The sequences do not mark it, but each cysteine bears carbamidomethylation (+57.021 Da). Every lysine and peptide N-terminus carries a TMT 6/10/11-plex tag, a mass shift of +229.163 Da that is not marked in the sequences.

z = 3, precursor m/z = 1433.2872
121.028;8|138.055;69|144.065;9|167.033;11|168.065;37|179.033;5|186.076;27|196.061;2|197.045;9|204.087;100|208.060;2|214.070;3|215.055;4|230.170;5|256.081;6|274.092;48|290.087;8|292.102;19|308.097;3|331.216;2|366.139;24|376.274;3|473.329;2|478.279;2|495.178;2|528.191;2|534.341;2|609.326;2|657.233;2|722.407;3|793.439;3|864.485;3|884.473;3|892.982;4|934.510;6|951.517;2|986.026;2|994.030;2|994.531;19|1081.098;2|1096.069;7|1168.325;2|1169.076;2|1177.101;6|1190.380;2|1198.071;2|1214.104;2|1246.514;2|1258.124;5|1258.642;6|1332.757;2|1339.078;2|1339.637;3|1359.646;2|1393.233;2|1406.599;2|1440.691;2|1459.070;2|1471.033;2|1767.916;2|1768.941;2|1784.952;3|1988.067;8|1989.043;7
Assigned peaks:
y1 +K: 376.274
y3 +GT: 534.341
b1 +T: 331.216
b2 +F: 478.279
b3 +M: 609.326
b4 +L: 722.407
b5 +A: 793.439
b6 +A: 864.485
b7 +S: 951.517
HexNAc fragment oxonium: 138.055
HexNAc fragment oxonium: 144.065
HexNAc-2H2O oxonium: 168.065
HexNAc-H2O oxonium: 186.076
HexNAc oxonium: 204.087
NeuAc-H2O oxonium: 274.092
NeuGc-H2O oxonium: 290.087
NeuAc oxonium: 292.102
NeuGc oxonium: 308.097
HexHexNAc oxonium: 366.139
Hex2HexNAc oxonium: 528.191
HexHexNAcNeuAc oxonium: 657.233
Y0²⁺: 892.982
Y1²⁺: 994.531
Y2²⁺: 1096.069
Y3²⁺: 1177.101
Y4²⁺: 1258.124
Y0: 1784.952
Y1: 1988.067
tag ion: 230.170
Top hit: TFMLAASWN[Glycan:HexNAc4Hex5NeuAc2NeuGc1]GTK isolated at M+1
P(correct): 0.90
Lower-ranked matches: nothing close
Mods: an N-glycan of composition HexNAc4Hex5NeuAc2NeuGc1 on N9; Elemental formula: C171[13C]8H284N24[15N]2O91S; Cleavages seen: 9 of 11; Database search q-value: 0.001; Neutral mass: 4296.840 Da (M+1 peak)

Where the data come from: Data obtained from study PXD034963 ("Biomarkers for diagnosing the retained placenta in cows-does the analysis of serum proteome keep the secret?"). Organism(s): Bos taurus. The study asked whether the serum proteome of dairy cows reveals biomarkers of retained placenta. Serum collected 12-24 h after calving from 9 cows with retained placenta and 6 with physiologic puerperium was compared by TMT-labelled LC-MS/MS, with each run holding five samples plus a pooled internal standard. Experimental condition: material: serum; time: 12-24 h after calving; mixed groups: retained placenta and physiologic puerperium samples plus pooled internal standard. Digestion: trypsin. The instrument was Q Exactive.